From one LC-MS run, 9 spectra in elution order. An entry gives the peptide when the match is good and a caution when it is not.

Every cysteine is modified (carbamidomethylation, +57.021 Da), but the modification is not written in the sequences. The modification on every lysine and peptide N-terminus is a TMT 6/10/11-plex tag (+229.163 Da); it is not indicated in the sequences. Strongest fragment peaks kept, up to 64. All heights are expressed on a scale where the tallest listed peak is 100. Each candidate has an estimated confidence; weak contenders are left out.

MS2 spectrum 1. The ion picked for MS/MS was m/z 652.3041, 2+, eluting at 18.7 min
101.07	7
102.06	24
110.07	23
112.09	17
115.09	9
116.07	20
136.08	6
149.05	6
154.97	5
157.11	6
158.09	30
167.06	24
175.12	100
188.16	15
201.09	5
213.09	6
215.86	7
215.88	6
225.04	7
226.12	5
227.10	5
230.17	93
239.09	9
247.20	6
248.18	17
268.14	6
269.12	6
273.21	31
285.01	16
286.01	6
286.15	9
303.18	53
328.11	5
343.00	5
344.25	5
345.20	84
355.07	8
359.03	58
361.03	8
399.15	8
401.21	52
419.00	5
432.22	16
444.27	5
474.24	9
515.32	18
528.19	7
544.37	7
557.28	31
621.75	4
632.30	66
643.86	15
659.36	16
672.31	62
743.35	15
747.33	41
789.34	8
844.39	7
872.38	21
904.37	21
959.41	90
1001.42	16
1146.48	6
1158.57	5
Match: DPDDAEEQR 99%
Mods: only the fixed ones
Precursor mass error: +3.5 ppm
Matched intensity: 62%
Measured neutral mass: 1302.594 Da
Identified fragments: 101.07 is immonium Q; 102.06 is immonium E; 112.09 is immonium R-NH3; 157.11 is y1-H2O; 158.09 is y1-NH3; 175.12 is y1; 201.09 is int AE; 213.09 is int PD; 230.17 is tag ion; 286.15 is y2-NH3; 303.18 is y2; 328.11 is int PDD; 345.20 is b1; 399.15 is int PDDA; 432.22 is y3; 528.19 is int PDDAE; 557.28 is b3; 632.30 is y5; 672.31 is b4; 743.35 is b5; 747.33 is y6; 844.39 is a6; 872.38 is b6; 959.41 is y8; 1001.42 is b7

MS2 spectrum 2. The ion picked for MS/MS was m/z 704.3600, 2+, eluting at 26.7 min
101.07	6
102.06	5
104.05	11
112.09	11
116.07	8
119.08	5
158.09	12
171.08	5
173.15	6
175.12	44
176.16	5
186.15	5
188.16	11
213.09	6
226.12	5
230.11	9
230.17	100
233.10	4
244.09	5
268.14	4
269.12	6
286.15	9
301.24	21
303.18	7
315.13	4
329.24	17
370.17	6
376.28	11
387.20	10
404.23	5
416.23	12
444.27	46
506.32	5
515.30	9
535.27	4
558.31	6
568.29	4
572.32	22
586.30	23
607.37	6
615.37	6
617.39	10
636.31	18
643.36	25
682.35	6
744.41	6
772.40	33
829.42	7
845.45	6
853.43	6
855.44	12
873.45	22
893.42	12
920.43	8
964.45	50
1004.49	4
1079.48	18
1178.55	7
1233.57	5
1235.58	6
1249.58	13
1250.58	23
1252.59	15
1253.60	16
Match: VDAGAETMTQR 99%
Mods: only the fixed ones
Precursor mass error: +2.0 ppm
Matched intensity: 69%
Measured neutral mass: 1406.705 Da
Identified fragments: 101.07 is immonium Q; 102.06 is immonium E; 104.05 is immonium M; 112.09 is immonium R-NH3; 158.09 is y1-NH3; 175.12 is y1; 230.11 is int TQ; 230.17 is tag ion; 233.10 is int TM; 244.09 is int DAG; 286.15 is y2-NH3; 301.24 is a1; 303.18 is y2; 315.13 is int DAGA; 329.24 is b1; 387.20 is y3-NH3; 404.23 is y3; 444.27 is b2; 515.30 is b3; 535.27 is y4; 572.32 is b4; 615.37 is a5; 636.31 is y5; 643.36 is b5; 744.41 is a6; 772.40 is b6; 845.45 is a7; 855.44 is b7-H2O; 873.45 is b7; 893.42 is y8; 964.45 is y9; 1004.49 is b8; 1079.48 is y10

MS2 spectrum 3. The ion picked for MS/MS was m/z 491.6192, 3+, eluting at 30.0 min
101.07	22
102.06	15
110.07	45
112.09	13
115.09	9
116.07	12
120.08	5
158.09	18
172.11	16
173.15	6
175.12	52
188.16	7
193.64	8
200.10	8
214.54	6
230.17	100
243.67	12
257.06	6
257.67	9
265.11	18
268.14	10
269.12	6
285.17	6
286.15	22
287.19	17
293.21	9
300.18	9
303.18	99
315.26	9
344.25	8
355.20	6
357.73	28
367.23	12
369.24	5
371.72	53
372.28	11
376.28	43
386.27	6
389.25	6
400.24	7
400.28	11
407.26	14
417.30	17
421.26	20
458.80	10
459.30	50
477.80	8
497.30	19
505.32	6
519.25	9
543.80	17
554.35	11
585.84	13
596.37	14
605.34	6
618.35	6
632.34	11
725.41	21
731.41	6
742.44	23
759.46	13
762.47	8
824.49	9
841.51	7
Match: RQVEVLTN(+0.98)QR 99%
Mods: deamidation on N8
Precursor mass error: +3.2 ppm
Matched intensity: 54%
Measured neutral mass: 1471.836 Da
Identified fragments: 101.07 is immonium Q; 102.06 is immonium E; 112.09 is immonium R-NH3; 158.09 is y1-NH3; 175.12 is y1; 193.64 is b1 2+; 230.17 is tag ion; 257.67 is b2 2+; 285.17 is y2-H2O; 286.15 is y2-NH3; 303.18 is y2; 371.72 is b4 2+; 386.27 is b1; 421.26 is b5 2+; 477.80 is b6 2+; 497.30 is b2-NH3; 519.25 is y4; 585.84 is b8 2+; 596.37 is b3-NH3; 632.34 is y5; 725.41 is b4-NH3; 731.41 is y6; 742.44 is b4; 824.49 is b5-NH3; 841.51 is b5

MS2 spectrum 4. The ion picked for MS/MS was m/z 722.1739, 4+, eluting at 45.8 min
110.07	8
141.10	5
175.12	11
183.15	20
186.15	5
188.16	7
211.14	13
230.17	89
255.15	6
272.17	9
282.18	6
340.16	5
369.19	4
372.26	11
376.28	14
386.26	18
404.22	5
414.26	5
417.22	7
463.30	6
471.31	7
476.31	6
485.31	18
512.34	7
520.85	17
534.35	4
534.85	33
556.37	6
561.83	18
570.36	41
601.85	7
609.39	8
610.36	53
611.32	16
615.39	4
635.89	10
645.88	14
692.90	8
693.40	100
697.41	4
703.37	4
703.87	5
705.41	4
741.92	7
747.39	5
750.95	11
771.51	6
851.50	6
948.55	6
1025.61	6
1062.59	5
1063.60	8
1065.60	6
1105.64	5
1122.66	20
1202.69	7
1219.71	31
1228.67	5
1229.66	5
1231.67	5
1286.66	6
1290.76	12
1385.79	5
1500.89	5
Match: PSKPTVAMDPIAPPGKPQNPR 99%
Mods: only the fixed ones
Precursor mass error: +3.4 ppm
Matched intensity: 76%
Measured neutral mass: 2884.666 Da
Identified fragments: 175.12 is y1; 183.15 is int PI-CO; 211.14 is int PI; 230.17 is tag ion; 255.15 is y2-NH3; 272.17 is y2; 282.18 is int PIA; 340.16 is int PQN; 369.19 is y3-NH3; 386.26 is b3 2+; 414.26 is b2; 476.31 is b5-H2O 2+; 485.31 is b5 2+; 512.34 is int PGK; 534.85 is b6 2+; 556.37 is int KPT; 561.83 is y8 2+; 570.36 is b7 2+; 601.85 is y9-NH3 2+; 609.39 is int PPGK; 610.36 is y9 2+; 635.89 is b8 2+; 645.88 is y10 2+; 693.40 is b9 2+; 741.92 is b10 2+; 750.95 is y12 2+; 771.51 is b3; 851.50 is int PGKPQN; 1025.61 is y7; 1105.64 is y8-NH3; 1122.66 is y8; 1202.69 is y9-NH3; 1219.71 is y9; 1290.76 is y10; 1385.79 is b9; 1500.89 is y12

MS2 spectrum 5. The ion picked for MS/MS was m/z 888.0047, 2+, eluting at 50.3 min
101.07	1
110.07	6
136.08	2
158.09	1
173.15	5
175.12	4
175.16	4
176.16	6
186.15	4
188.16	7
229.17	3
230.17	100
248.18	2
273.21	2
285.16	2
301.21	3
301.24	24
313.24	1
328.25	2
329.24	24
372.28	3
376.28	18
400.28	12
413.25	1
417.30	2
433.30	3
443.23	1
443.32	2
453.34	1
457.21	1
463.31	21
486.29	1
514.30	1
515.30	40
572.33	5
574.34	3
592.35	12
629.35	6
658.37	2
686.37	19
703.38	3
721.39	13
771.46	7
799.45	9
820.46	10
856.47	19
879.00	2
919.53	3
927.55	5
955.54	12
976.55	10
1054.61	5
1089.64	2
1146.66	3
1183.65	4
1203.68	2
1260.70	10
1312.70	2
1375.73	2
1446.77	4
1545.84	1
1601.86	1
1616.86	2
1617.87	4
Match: VADGGGIGVVEESK 99%
Mods: only the fixed ones
Precursor mass error: +4.0 ppm
Matched intensity: 84%
Measured neutral mass: 1773.995 Da
Identified fragments: 230.17 is tag ion; 285.16 is int GGGI; 301.24 is a1; 329.24 is b1; 372.28 is a2; 376.28 is y1; 400.28 is b2; 463.31 is y2; 515.30 is b3; 572.33 is b4; 574.34 is y3-H2O; 592.35 is y3; 629.35 is b5; 658.37 is a6; 686.37 is b6; 703.38 is y4-H2O; 721.39 is y4; 771.46 is a7; 799.45 is b7; 820.46 is y5; 856.47 is b8; 879.00 is precursor-H2O 2+; 919.53 is y6; 927.55 is a9; 955.54 is b9; 976.55 is y7; 1054.61 is b10; 1089.64 is y8; 1146.66 is y9; 1183.65 is b11; 1203.68 is y10; 1260.70 is y11; 1312.70 is b12; 1375.73 is y12; 1446.77 is y13

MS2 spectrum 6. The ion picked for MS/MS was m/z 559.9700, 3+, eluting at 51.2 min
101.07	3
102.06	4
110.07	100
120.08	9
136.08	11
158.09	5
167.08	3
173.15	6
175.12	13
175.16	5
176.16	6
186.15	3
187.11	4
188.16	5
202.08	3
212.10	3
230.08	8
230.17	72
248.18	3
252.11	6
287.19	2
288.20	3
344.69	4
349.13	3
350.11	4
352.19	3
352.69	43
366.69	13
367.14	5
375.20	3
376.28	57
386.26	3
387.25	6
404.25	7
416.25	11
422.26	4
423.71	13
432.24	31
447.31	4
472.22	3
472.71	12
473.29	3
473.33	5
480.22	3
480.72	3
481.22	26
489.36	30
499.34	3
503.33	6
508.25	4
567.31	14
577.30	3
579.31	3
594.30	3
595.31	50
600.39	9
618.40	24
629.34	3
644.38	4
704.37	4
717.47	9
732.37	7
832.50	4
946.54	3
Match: W(+15.99)YHNDVELK 40%
Measured neutral mass: 1676.888 Da
Identified fragments: 102.06 is immonium E; 110.07 is immonium H; 136.08 is immonium Y; 202.08 is int ND-CO; 230.08 is int ND; 230.17 is tag ion; 252.11 is int HN; 366.69 is b3 2+; 367.14 is int HND; 376.28 is y1; 404.25 is a1; 423.71 is b4 2+; 432.24 is b1; 472.22 is b5-H2O 2+; 472.71 is b5-NH3 2+; 481.22 is b5 2+; 489.36 is y2; 567.31 is a2; 577.30 is b2-H2O; 595.31 is b2; 600.39 is y3-H2O; 618.40 is y3; 704.37 is a3; 717.47 is y4; 732.37 is b3; 832.50 is y5; 946.54 is y6

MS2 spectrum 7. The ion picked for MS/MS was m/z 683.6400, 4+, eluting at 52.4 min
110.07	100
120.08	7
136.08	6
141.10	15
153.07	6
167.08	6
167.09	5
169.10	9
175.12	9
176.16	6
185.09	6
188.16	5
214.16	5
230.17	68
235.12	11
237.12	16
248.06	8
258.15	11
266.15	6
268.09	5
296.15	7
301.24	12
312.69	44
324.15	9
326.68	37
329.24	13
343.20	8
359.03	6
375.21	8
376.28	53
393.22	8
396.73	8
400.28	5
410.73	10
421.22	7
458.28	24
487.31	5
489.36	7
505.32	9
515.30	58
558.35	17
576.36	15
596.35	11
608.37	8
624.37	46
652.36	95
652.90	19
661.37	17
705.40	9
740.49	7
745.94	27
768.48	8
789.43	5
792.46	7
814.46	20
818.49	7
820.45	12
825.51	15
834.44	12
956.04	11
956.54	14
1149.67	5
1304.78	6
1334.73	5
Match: VEGHPAPSVHWLKEEAEK at M+1 99%
Mods: only the fixed ones
Matched intensity: 78%
Measured neutral mass: 2730.531 Da (M+1 peak)
Identified fragments: 110.07 is immonium H; 141.10 is int PA-CO; 167.08 is int PS-H2O; 169.10 is int PA; 185.09 is int PS; 230.17 is tag ion; 235.12 is int HP; 266.15 is int PAP; 296.15 is int HW-CO; 301.24 is a1; 324.15 is int HW; 326.68 is b4 2+; 329.24 is b1; 375.21 is b5 2+; 376.28 is y1; 410.73 is b6 2+; 421.22 is int PSVH; 458.28 is b2; 487.31 is a3; 505.32 is y2; 515.30 is b3; 558.35 is y3-H2O; 576.36 is y3; 596.35 is y6 2+; 624.37 is a4; 652.36 is b4; 652.90 is y7 2+; 661.37 is y13 3+; 705.40 is y4; 745.94 is y8 2+; 792.46 is a6; 814.46 is y9 2+; 820.45 is b6; 834.44 is y5; 956.04 is y12 2+; 956.54 is y12 2+ isotope; 1304.78 is y7

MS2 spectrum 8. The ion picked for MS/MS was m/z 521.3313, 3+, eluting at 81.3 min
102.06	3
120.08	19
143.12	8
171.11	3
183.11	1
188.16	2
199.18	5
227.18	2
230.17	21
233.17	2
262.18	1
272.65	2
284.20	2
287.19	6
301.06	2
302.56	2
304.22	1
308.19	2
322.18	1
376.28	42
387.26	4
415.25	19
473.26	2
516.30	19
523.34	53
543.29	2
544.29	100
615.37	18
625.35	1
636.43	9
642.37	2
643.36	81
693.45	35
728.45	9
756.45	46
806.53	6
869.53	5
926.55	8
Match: GQEVLIGLFK 99%
Mods: only the fixed ones
Precursor mass error: +4.8 ppm
Matched intensity: 96%
Measured neutral mass: 1560.972 Da
Identified fragments: 102.06 is immonium E; 120.08 is immonium F; 143.12 is int IG-CO; 171.11 is int IG; 199.18 is int LI-CO; 227.18 is int LI; 230.17 is tag ion; 262.18 is y2 2+; 284.20 is int LIG; 287.19 is b1; 376.28 is y1; 387.26 is a2; 415.25 is b2; 516.30 is a3; 523.34 is y2; 544.29 is b3; 615.37 is a4; 625.35 is b4-H2O; 636.43 is y3; 643.36 is b4; 693.45 is y4; 728.45 is a5; 756.45 is b5; 806.53 is y5; 869.53 is b6; 926.55 is b7

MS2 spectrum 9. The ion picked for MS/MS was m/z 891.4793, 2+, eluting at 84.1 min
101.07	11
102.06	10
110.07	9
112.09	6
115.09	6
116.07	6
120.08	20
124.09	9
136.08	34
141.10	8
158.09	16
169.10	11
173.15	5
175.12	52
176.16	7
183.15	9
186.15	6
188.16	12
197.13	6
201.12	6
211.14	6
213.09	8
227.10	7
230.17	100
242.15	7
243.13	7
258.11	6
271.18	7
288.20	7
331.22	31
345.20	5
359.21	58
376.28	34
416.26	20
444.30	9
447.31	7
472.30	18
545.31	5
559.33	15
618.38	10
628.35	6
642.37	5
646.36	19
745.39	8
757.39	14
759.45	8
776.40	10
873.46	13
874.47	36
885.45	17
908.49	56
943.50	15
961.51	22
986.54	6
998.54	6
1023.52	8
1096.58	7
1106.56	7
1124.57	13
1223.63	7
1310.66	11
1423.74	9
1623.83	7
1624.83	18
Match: ELSSLN(+0.98)SYLEQLR 99%
Mods: deamidation on N6
Precursor mass error: +1.7 ppm
Matched intensity: 69%
Measured neutral mass: 1780.944 Da
Identified fragments: 101.07 is immonium Q; 102.06 is immonium E; 112.09 is immonium R-NH3; 136.08 is immonium Y; 158.09 is y1-NH3; 175.12 is y1; 201.12 is int LS; 230.17 is tag ion; 242.15 is int QL; 243.13 is int LE; 258.11 is int EQ; 271.18 is y2-NH3; 288.20 is y2; 331.22 is a1; 359.21 is b1; 416.26 is y3; 444.30 is a2; 472.30 is b2; 545.31 is y4; 559.33 is b3; 628.35 is b4-H2O; 646.36 is b4; 759.45 is b5; 874.47 is b6; 908.49 is y7; 943.50 is b7-H2O; 961.51 is b7; 1023.52 is y8; 1096.58 is a8; 1106.56 is b8-H2O; 1124.57 is b8; 1223.63 is y10; 1310.66 is y11; 1423.74 is y12

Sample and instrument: The sample is from Mus musculus. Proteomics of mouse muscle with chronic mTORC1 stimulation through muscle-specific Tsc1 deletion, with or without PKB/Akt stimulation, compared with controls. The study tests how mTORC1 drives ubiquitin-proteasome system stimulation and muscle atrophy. Conditions of this sample: material: skeletal muscle. Enzyme: trypsin. Instrument: Q Exactive HF.